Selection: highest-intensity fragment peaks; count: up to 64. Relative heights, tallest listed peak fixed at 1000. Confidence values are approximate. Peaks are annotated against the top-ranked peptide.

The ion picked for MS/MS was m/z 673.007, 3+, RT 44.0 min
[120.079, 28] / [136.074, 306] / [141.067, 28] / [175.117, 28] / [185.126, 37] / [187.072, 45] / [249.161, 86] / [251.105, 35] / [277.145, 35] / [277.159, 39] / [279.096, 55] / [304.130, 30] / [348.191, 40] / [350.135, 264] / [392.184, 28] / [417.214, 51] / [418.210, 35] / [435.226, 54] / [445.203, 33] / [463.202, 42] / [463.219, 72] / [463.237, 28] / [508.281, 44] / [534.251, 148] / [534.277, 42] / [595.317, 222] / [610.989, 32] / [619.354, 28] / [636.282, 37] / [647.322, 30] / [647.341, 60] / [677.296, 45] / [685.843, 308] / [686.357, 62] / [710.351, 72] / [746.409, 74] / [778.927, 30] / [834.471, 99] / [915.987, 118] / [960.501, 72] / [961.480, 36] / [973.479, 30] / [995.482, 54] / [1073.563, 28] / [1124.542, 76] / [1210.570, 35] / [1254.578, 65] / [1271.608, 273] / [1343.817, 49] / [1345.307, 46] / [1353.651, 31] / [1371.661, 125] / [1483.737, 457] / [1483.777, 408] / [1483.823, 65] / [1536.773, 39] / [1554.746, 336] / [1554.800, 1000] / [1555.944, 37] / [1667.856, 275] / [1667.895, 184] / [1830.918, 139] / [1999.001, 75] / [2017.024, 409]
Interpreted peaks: [(120.08, "Imm-F"), (136.07, "Imm-Y"), (175.12, "y1"), (187.07, "b2"), (251.11, "int SY"), (279.10, "int DY"), (348.19, "int YLA"), (350.14, "b3"), (392.18, "int DYL"), (435.23, "a4"), (445.20, "b4-18"), (463.22, "b4"), (508.28, "y4"), (534.25, "b5"), (595.32, "y5"), (610.99, "y15^3"), (647.34, "b6"), (685.84, "y11^2"), (710.35, "y6"), (746.41, "b7"), (915.99, "y15^2"), (973.48, "y16^2"), (995.48, "y8"), (1124.54, "y9"), (1254.58, "y10-17"), (1271.61, "y10"), (1353.65, "y11-17"), (1483.74, "y12"), (1536.77, "y13-18"), (1554.80, "y13"), (1667.86, "y14"), (1830.92, "y15")]
Peptide matches:
#1 ADYLALVFEREDSYLGR, high
PTMs: none
Elemental formula: C91H137N23O29
Monoisotopic mass: 2015.9953 Da
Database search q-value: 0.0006
Protein: Sulfhydryl oxidase 1 (Qsox1, Q8BND5)
Location: 188-204
Species: Mus musculus

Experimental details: Sample origin: Mus musculus. Proteolytic enzyme: trypsin. Instrument: TripleTOF 5600.